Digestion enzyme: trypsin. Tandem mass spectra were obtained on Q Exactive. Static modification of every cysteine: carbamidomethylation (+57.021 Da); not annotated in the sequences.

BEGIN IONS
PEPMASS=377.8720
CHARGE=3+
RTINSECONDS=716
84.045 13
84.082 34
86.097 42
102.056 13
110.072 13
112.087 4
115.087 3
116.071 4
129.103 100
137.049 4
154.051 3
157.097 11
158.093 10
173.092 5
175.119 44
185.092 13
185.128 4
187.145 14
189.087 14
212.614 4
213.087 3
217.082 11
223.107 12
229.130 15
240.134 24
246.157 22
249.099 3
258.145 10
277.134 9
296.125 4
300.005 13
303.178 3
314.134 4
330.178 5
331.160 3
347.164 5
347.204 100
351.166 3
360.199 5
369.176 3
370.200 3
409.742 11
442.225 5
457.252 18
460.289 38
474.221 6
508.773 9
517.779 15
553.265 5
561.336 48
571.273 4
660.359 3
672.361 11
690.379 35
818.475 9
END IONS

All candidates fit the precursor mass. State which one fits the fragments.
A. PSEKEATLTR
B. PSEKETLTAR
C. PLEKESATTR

The peptide is PSEKETLTAR (B). How many b and y ions match? 10 for A, 12 for B and 2 for C.

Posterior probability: 99%
Assigned peaks: 175.119 (y1+), 246.157 (y2+), 347.204 (y3+), 460.289 (y4+), 561.336 (y5+), 690.379 (y6+), 818.475 (y7+), 409.742 (y7++), 517.779 (y9++), 185.092 (b2+), 314.134 (b3+), 571.273 (b5+), 158.093 (y1-NH3+), 229.130 (y2-NH3+), 330.178 (y3-NH3+), 508.773 (y9-H2O++), 296.125 (b3-H2O+), 212.614 (b4-H2O++), 553.265 (b5-H2O+), 277.134 (b5-H2O++), 157.097 (a2+), 173.092 (internal TA), 189.087 (internal SE-CO), 217.082 (internal SE), 240.134 (internal EK-H2O), 258.145 (internal EK), 474.221 (internal SEKE), 84.045 (imm E-H2O), 84.082 (imm K-NH3), 86.097 (imm L/I), 102.056 (imm E), 112.087 (imm R-NH3)